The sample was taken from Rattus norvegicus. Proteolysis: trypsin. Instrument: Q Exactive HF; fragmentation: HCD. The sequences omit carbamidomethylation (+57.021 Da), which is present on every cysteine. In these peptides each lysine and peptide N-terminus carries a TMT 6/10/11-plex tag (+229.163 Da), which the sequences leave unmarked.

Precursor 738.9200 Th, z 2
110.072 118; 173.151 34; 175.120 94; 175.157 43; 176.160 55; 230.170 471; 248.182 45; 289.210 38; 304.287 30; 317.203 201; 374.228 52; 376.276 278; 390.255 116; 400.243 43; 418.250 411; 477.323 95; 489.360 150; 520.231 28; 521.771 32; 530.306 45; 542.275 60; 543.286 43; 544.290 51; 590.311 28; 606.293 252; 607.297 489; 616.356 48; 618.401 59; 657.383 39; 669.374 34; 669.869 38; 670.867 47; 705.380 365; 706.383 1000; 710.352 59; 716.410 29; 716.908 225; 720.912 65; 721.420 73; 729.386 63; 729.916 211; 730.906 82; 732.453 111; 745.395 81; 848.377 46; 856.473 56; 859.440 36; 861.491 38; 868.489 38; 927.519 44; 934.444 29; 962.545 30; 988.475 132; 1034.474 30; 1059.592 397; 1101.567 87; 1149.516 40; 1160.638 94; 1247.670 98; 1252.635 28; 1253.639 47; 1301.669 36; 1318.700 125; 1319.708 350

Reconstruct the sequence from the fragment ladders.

Charge 2+ and m/z 738.9200 put the neutral mass of the precursor at 1475.825 Da.

In the y series, reading runs from the C-terminus and begins at water plus a proton (19.018):
y1 376.276: +357.258 = K(+229.16)
y2 489.360: +113.084 = L/I
y3 618.401: +129.041 = E
y4 732.453: +114.052 = N
y5 861.491: +129.038 = E
y6 962.545: +101.054 = T
y7 1059.592: +97.047 = P
y8 1160.638: +101.046 = T
Between the last y ion and the whole peptide (MH+): 316.19 = S with the terminal +229.16

b ions, from the N-terminus, starting at a proton (1.007):
b1 317.203: +316.196 = S with the terminal +229.16
b2 418.250: +101.047 = T
b4 616.356: +198.106 = a gap consistent with P + T
b5 745.395: +129.039 = E
b6 859.440: +114.045 = N
b7 988.475: +129.035 = E
b8 1101.567: +113.092 = L/I
Mass difference, last b ion to MH+ minus H2O: 357.26 = K(+229.16)

The matched peptide reads STPTENELK and has a calculated mass of 1475.824 Da. The ladders do not distinguish L from I.

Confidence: high, 99%
Annotation: cleaved tag 230.170 | b2 418.250 | y7 1059.592 | y1 376.276 | p-H2O^2+ 729.916 | b1 317.203 | y2 489.360 | b7 988.475 | a2 390.255 | y4 732.453 | y8 1160.638 | b8 1101.567 | b5 745.395 | y3 618.401 | b4 616.356 | y7^2+ 530.306 | b2-H2O 400.243 | a1 289.210 | y5 861.491 | b6 859.440 | y6 962.545